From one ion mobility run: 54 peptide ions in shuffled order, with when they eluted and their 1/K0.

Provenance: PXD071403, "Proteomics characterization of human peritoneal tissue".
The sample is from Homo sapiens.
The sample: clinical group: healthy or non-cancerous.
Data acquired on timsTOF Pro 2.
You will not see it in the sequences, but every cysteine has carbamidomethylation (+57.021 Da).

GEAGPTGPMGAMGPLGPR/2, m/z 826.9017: 25.2 min, 1/K0 1.006
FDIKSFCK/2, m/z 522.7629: 17.6 min, 1/K0 0.820
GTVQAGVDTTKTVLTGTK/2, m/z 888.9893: 14.9 min, 1/K0 1.148
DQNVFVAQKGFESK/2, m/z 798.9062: 17.0 min, 1/K0 1.076
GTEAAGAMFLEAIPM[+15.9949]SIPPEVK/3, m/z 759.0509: 37.6 min, 1/K0 0.953
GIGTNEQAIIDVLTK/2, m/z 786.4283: 36.8 min, 1/K0 1.027
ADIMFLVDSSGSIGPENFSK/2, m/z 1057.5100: 37.2 min, 1/K0 1.157
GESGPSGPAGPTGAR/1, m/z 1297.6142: 6.8 min, 1/K0 1.543
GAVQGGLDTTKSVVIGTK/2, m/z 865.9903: 16.4 min, 1/K0 1.122
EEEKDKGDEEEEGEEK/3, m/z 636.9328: 3.5 min, 1/K0 0.827
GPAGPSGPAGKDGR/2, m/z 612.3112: 4.4 min, 1/K0 0.896
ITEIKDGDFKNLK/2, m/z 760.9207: 13.8 min, 1/K0 1.013
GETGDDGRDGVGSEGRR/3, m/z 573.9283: 4.4 min, 1/K0 0.833
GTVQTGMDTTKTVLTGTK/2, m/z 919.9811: 15.2 min, 1/K0 1.151
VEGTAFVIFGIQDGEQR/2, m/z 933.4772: 41.6 min, 1/K0 1.095
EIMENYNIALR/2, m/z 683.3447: 25.8 min, 1/K0 0.941
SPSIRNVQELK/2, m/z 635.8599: 14.1 min, 1/K0 0.932
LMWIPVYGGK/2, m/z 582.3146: 36.9 min, 1/K0 0.868
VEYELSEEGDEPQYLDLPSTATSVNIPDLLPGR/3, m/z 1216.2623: 39.3 min, 1/K0 1.116
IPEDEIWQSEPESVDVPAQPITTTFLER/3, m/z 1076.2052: 36.9 min, 1/K0 1.052
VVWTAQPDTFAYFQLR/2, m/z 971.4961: 37.2 min, 1/K0 1.123
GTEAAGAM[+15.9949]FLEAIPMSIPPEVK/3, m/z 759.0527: 38.2 min, 1/K0 0.991
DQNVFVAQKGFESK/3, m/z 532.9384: 17.1 min, 1/K0 0.820
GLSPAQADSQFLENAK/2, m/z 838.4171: 22.7 min, 1/K0 1.038
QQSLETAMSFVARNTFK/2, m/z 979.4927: 41.8 min, 1/K0 1.200
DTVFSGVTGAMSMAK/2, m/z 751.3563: 29.1 min, 1/K0 0.993
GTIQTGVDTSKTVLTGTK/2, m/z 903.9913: 15.4 min, 1/K0 1.140
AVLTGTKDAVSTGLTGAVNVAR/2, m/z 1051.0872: 24.4 min, 1/K0 1.218
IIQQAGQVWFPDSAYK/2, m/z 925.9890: 29.6 min, 1/K0 1.092
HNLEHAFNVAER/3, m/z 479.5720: 12.7 min, 1/K0 0.772
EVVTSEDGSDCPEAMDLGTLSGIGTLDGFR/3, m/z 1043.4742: 36.4 min, 1/K0 1.156
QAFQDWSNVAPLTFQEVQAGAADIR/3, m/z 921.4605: 38.3 min, 1/K0 1.075
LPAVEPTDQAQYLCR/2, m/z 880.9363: 22.3 min, 1/K0 1.069
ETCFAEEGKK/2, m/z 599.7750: 6.2 min, 1/K0 0.893
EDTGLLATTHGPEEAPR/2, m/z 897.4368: 15.4 min, 1/K0 1.075
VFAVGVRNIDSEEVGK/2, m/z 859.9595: 22.4 min, 1/K0 1.097
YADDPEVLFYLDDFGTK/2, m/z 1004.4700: 39.0 min, 1/K0 1.121
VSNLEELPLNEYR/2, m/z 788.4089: 27.5 min, 1/K0 1.002
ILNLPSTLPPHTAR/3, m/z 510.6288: 39.5 min, 1/K0 0.790
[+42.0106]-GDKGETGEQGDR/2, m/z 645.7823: 4.4 min, 1/K0 0.894
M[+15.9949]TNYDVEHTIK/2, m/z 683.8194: 10.9 min, 1/K0 0.978
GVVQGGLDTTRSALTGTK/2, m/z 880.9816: 17.1 min, 1/K0 1.144
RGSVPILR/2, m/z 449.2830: 11.3 min, 1/K0 0.772
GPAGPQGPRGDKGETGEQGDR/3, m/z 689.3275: 5.1 min, 1/K0 0.850
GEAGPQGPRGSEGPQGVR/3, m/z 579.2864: 7.6 min, 1/K0 0.745
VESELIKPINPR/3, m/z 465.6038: 16.2 min, 1/K0 0.832
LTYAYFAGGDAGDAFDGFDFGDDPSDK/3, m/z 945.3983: 37.1 min, 1/K0 0.976
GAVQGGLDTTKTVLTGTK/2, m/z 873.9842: 16.0 min, 1/K0 1.131
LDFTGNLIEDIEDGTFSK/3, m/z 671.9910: 38.3 min, 1/K0 0.882
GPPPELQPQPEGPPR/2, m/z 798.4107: 14.5 min, 1/K0 1.003
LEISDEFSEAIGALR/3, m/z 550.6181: 37.7 min, 1/K0 0.814
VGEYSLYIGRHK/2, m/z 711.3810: 14.4 min, 1/K0 1.003
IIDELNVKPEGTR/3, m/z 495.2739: 24.1 min, 1/K0 0.772
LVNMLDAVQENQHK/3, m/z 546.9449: 22.5 min, 1/K0 0.804